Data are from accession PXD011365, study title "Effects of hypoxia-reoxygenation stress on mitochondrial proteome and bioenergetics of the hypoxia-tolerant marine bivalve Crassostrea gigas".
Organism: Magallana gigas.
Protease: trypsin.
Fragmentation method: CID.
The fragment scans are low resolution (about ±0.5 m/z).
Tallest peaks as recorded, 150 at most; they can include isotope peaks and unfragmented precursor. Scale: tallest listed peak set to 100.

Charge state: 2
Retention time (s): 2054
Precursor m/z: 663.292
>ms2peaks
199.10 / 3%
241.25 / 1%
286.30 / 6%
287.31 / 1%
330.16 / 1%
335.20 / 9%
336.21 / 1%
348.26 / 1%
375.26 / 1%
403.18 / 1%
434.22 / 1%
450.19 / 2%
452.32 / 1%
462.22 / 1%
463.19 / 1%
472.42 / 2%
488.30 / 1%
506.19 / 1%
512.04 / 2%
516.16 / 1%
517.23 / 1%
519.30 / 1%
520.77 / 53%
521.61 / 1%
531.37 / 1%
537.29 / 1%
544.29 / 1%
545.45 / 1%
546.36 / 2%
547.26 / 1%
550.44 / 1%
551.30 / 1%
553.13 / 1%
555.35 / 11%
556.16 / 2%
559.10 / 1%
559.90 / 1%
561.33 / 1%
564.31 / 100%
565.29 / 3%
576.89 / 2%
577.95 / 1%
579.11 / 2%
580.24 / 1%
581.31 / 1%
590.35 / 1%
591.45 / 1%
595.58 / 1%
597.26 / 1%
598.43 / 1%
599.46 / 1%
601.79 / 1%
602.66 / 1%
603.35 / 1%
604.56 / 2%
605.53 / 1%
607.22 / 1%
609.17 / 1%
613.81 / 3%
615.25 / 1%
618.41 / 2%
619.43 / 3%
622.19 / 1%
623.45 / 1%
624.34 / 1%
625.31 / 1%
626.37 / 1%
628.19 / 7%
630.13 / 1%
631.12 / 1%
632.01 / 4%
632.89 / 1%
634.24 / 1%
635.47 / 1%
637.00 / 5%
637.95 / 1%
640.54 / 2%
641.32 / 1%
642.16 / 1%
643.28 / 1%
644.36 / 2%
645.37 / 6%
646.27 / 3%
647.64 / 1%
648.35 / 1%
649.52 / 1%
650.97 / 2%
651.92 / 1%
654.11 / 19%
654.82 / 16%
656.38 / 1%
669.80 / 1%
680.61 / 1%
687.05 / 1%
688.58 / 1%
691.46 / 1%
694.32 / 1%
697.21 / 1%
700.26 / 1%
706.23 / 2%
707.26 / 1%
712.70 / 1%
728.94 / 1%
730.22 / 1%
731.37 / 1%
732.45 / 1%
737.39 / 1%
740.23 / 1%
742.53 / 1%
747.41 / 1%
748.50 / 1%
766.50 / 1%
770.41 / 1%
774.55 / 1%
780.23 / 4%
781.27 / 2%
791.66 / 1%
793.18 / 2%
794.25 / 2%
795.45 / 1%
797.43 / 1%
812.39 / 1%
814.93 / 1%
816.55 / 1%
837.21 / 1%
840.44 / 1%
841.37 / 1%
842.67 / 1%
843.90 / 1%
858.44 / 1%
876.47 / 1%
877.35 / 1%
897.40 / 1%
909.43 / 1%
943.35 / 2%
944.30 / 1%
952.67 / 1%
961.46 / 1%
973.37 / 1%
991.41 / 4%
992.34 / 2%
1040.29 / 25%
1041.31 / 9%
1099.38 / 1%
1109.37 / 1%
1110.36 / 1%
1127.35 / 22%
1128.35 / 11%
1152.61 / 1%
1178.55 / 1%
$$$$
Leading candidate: VVSPYNSEDC[+57.0215]R 99%
Theoretical neutral mass: 1324.5718 Da
Explained intensity: 66%
Bond coverage: 6 of 10
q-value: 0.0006
Residues the ladder does not order: P4-Y5, N6-S7, E8-D9, C10-R11
Fragment annotation:
m/z 335.20: y2
m/z 579.11: y4
m/z 780.23: y6
m/z 1040.29: y8
m/z 520.77: y8(2+)
m/z 1127.35: y9
m/z 564.31: y9(2+)
m/z 613.81: y10(2+)
m/z 199.10: b2
m/z 286.30: b3
m/z 546.36: b5
m/z 991.41: b9
m/z 555.35: y9-18(2+)
m/z 654.11: prec-18(2+)
m/z 580.24: y4 13C
m/z 781.27: y6 13C
m/z 992.34: b9 13C
m/z 1041.31: y8 13C
m/z 1128.35: y9 13C